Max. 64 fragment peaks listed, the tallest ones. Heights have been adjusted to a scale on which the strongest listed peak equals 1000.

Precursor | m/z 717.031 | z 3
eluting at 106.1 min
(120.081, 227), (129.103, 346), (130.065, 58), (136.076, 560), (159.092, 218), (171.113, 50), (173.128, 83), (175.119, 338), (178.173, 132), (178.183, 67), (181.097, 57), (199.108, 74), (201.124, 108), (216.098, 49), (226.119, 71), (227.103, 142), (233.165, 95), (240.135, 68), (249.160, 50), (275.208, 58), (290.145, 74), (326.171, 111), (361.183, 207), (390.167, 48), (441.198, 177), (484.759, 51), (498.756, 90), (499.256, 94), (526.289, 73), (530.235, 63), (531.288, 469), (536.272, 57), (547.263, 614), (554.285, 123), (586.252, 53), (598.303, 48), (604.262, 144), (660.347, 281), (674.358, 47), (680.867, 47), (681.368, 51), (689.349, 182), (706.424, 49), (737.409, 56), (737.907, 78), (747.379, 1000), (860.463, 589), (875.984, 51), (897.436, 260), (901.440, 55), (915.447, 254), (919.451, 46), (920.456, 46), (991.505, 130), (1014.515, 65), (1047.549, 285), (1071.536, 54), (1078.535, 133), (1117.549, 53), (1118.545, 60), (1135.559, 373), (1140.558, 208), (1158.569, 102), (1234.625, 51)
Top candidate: YPEVDLPTVGSMLSIWADR
Match confidence: 0.99
Lower-ranked matches: none
PTMs: none | Bond coverage: 13 of 18 | Precursor neutral mass: 2148.071 Da
Annotated peaks: 136.076: imm(Y), 159.092: imm(W), 171.113: int PT-CO, 173.128: int TV-CO, 175.119: y(1), 181.097: y(3)^2, 199.108: int PT, 201.124: int TV, 227.103: int PE, 290.145: y(2), 326.171: int PEV, 361.183: y(3), 390.167: b(3), 441.198: int PEVD, 530.235: y(4)-NH3, 547.263: y(4), 554.285: int PEVDL, 586.252: b(5)-H2O, 604.262: b(5), 660.347: y(5), 747.379: y(6), 860.463: y(7), 897.436: b(8)-H2O, 915.447: b(8), 991.505: y(8), 1014.515: b(9), 1071.536: b(10), 1078.535: y(9), 1117.549: y(10)-H2O, 1118.545: y(10)-H2O iso1, 1135.559: y(10), 1140.558: b(11)-H2O, 1158.569: b(11), 1234.625: y(11)

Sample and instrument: Digestion was done with trypsin. Spectra from Orbitrap Fusion Lumos, fragmentation method HCD.